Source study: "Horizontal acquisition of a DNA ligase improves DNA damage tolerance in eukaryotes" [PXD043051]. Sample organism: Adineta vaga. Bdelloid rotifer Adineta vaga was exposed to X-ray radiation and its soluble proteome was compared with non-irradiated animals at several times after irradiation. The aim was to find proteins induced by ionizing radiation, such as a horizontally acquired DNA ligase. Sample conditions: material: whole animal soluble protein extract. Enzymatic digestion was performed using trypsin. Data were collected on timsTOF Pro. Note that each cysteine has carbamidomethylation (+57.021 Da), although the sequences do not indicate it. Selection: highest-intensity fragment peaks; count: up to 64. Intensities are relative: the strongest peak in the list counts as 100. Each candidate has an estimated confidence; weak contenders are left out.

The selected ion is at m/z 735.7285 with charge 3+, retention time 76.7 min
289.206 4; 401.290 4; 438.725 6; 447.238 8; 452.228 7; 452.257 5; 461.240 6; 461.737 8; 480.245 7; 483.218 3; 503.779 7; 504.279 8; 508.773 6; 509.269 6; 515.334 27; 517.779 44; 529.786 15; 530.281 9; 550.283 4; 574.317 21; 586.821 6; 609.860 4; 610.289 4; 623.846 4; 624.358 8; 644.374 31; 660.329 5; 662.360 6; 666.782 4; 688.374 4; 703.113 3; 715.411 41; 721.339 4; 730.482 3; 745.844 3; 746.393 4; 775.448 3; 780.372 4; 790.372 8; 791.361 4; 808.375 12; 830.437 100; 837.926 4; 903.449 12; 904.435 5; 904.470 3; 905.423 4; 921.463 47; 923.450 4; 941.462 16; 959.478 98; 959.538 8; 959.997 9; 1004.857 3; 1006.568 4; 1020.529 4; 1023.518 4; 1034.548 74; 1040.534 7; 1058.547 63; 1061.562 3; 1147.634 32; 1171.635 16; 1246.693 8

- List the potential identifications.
  LMQHPNSILIVEDAENIIR - 0.99

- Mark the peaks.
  {"y3": 401.290, "y4": 515.334, "y5": 644.374, "y6": 715.411, "y7": 830.437, "y8": 959.478, "y8 2+": 480.245, "y9": 1058.547, "y9 2+": 529.786, "y10": 1171.635, "b6": 721.339, "b7": 808.375, "b8": 921.463, "b8 2+": 461.240, "b9": 1034.548, "b9 2+": 517.779, "b10": 1147.634, "b10 2+": 574.317, "b11": 1246.693, "b11 2+": 623.846, "b12 2+": 688.374, "y8-H2O": 941.462, "y9-H2O": 1040.534, "b7-H2O": 790.372, "b7-NH3": 791.361, "b8-H2O": 903.449, "b8-NH3": 904.435, "b8-H2O 2+": 452.228, "b9-H2O 2+": 508.773, "b9-NH3 2+": 509.269}

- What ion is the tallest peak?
  The peak at m/z 830.437 is the ion y7, which here means the last 7 residues (DAENIIR), charge 1+.

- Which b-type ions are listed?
  b6, b7, b8, b9, b10, b11 and b12.